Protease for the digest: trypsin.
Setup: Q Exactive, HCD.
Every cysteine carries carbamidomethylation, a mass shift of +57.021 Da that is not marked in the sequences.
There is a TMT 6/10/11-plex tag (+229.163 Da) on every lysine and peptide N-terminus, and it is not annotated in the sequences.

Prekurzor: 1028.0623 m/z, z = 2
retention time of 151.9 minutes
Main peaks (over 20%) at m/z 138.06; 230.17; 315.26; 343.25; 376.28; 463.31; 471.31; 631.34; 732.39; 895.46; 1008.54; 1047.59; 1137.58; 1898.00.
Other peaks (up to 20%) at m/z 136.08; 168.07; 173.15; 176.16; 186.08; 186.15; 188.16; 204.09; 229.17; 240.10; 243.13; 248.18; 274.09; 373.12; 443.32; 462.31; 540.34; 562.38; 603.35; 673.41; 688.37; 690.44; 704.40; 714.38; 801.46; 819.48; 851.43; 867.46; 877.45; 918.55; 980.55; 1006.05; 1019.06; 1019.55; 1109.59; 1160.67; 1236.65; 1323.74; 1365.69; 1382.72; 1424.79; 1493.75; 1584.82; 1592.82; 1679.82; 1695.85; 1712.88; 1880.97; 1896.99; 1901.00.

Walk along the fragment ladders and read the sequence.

Neutral mass 2054.110 Da (precursor m/z 1028.0623, 2+).

Start at 19.018 (water plus a proton) and follow the y series from the C-terminus:
y1 376.28: +357.26 = K(+229.16)
y2 463.31: +87.03 = S
y3 562.38: +99.07 = V
y4 690.44: +128.06 = Q
y5 819.48: +129.04 = E
y6 918.55: +99.07 = V
y7 1047.59: +129.04 = E
y8 1160.67: +113.08 = L/I
y9 1323.74: +163.07 = Y
y10 1424.79: +101.05 = T
y11 1584.82: +160.03 = C(+57.02)
y12 1712.88: +128.06 = Q
Last y ion to whole peptide (MH+): 342.24 = L/I with the terminal +229.16

b ladder, starting at 1.007 for a proton, read from the N-terminus:
b1 343.25: +342.24 = L/I with the terminal +229.16
b2 471.31: +128.06 = Q
b3 631.34: +160.03 = C(+57.02)
b4 732.39: +101.05 = T
b5 895.46: +163.07 = Y
b6 1008.54: +113.08 = L/I
b7 1137.58: +129.04 = E
b8 1236.65: +99.07 = V
b9 1365.69: +129.04 = E
b10 1493.75: +128.06 = Q
b11 1592.82: +99.07 = V
MH+ less water exceeds the last b ion by 444.29, corresponding to a mass that would fit K(+229.16) + S

Peptide match LQCTYIEVEQVSK; calc. mass 2054.112 Da. The mass differences alone cannot distinguish L from I.

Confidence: near certain, 99%
Ion assignments:
immonium Y: 136.08
tag ion: 230.17
internal-IE: 243.13
a1: 315.26
b1: 343.25
y1: 376.28
a2: 443.32
y2: 463.31
b2: 471.31
y3: 562.38
a3: 603.35
b3: 631.34
y4-NH3: 673.41
y4: 690.44
a4: 704.40
b4-H2O: 714.38
b4: 732.39
y5-H2O: 801.46
y5: 819.48
a5: 867.46
b5-H2O: 877.45
b5: 895.46
y6: 918.55
a6: 980.55
b6: 1008.54
p-H2O^2+: 1019.06
p-NH3^2+: 1019.55
y7: 1047.59
a7: 1109.59
b7: 1137.58
y8: 1160.67
b8: 1236.65
y9: 1323.74
b9: 1365.69
y10: 1424.79
b10: 1493.75
y11: 1584.82
b11: 1592.82
y12-NH3: 1695.85
y12: 1712.88